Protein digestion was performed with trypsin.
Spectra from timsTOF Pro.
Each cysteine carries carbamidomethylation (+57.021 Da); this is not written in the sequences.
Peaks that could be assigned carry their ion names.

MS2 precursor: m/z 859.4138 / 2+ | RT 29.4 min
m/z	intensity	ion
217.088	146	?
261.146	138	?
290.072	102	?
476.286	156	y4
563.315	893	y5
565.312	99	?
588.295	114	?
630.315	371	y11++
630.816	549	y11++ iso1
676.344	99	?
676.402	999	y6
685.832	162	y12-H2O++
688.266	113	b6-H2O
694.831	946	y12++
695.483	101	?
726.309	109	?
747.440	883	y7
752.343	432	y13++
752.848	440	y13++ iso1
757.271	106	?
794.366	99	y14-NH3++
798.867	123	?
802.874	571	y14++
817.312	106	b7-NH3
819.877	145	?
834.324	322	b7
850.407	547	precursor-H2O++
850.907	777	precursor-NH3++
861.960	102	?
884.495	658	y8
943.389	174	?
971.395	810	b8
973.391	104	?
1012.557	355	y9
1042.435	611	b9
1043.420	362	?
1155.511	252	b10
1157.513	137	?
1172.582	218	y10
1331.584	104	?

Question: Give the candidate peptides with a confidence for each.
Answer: LTDESCQHAISSITR
Probability correct: 99%